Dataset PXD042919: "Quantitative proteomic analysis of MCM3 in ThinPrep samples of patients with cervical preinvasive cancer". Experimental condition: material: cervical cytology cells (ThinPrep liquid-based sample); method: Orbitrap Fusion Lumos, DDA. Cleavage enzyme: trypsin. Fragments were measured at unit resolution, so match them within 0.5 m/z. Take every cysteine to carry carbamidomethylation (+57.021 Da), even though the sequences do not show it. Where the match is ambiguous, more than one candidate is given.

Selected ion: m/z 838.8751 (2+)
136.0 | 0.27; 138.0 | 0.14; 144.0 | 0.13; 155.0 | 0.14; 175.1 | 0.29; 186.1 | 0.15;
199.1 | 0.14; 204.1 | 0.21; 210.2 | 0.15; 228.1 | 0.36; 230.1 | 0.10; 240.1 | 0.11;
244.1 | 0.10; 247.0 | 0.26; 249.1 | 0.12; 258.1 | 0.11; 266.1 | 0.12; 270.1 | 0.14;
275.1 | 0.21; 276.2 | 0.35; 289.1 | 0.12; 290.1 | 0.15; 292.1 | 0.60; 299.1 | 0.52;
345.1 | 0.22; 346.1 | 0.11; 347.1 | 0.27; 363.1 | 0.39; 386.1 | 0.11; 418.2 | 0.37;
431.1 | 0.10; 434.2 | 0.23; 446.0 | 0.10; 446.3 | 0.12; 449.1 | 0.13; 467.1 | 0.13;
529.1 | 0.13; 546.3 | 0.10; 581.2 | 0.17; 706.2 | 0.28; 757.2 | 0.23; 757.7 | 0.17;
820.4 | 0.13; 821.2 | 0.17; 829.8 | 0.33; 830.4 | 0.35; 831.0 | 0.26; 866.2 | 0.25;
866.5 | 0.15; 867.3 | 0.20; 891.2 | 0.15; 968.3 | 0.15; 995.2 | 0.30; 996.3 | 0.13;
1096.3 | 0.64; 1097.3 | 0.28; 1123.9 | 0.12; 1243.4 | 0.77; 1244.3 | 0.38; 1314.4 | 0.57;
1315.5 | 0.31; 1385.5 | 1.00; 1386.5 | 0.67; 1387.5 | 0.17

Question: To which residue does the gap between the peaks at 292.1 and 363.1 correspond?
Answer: Gap 71.0: alanine (A), residue mass 71.0.

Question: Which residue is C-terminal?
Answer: R, arginine.

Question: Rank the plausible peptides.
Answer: KYAAM[Oxidation]VTCM[Oxidation]DEAVR [95%]

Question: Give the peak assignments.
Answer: 175.1 is y1; 1096.3 is y9; 1243.4 is y10; 1314.4 is y11; 1385.5 is y12; 292.1 is b2; 363.1 is b3; 434.2 is b4; 581.2 is b5; 275.1 is b2-17; 345.1 is y3 or b3-18; 829.8 is precursor-18^2; 136.0 is immonium Y; 1097.3 is y9 iso1; 1244.3 is y10 iso1; 1315.5 is y11 iso1; 1386.5 is y12 iso1

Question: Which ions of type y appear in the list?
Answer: y1, y9, y10, y11 and y12.

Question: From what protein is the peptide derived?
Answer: Arylsulfatase I (ARSI, Q5FYB1), residues 262 to 275.